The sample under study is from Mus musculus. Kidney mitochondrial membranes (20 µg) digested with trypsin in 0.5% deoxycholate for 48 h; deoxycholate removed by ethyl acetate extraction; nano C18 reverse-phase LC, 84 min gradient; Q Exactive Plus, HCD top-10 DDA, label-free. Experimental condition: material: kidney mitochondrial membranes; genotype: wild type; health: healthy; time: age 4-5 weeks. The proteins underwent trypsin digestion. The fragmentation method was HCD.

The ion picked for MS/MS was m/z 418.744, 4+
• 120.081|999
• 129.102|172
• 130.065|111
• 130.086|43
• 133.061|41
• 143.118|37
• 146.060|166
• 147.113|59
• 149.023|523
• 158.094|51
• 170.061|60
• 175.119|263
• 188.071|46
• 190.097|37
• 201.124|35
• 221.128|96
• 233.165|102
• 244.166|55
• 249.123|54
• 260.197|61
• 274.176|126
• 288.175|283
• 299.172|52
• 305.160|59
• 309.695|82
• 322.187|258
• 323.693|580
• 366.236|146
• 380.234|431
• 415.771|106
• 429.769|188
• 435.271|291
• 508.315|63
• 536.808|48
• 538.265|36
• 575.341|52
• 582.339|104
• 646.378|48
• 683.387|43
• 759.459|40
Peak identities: 175.12: y1 +R, 322.19: y2 +F, 435.27: y3 +L, 582.34: y4 +F, 683.39: y5 +T, 575.34: b5, 288.18: b5++, 646.38: b6 +A, 323.69: b6++, 759.46: b7 +L, 380.23: b7++, 429.77: b8++ +V, 158.09: y1-NH3, 305.16: y2-NH3, 536.81: b10-H2O++, 221.13: internal TF-CO, 249.12: internal TF, 120.08: immonium F
Leading candidate: IRAPHALVMTFLFR, 99%
Modified residues: none | Formula: C79H126N22O16S | Calculated monoisotopic mass: 1670.9443 Da | Bonds covered: 9 of 13 | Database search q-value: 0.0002 | From protein: Peroxisomal membrane protein 4 (Pxmp4, Q9JJW0) | Organism: Mus musculus | Precursor neutral mass: 1670.947 Da | Residues the ladder does not order: I1-H5